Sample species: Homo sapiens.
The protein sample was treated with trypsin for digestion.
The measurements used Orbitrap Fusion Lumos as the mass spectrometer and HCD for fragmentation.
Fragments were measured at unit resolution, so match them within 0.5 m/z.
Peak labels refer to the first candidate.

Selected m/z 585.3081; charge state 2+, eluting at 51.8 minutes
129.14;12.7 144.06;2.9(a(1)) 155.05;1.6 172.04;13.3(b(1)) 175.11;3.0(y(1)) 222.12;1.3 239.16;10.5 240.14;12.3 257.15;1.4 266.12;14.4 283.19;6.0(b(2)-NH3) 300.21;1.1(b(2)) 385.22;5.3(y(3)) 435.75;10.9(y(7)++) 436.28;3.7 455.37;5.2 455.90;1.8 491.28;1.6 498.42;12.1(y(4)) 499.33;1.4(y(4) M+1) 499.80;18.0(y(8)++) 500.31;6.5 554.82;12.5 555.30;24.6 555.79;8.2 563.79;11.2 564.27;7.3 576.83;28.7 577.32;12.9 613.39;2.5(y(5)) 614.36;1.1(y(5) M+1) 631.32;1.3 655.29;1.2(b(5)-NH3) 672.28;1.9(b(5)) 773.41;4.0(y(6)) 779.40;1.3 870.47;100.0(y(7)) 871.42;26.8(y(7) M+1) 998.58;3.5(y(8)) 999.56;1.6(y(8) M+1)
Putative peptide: (+43.01)-QKPC(+57.02)DLPLR 85%
Modifications: carbamylation on the N-terminus and carbamidomethylation on C4 | Monoisotopic mass: 1168.6023 Da | Precursor error: -0.5 ppm | Matched intensity: 54% | Bonds covered: 7 of 8 | Protein: Insulin-like growth factor 2 mRNA-binding protein 3 (IGF2BP3, O00425) | Organism: Homo sapiens | Neutral mass: 1168.602 Da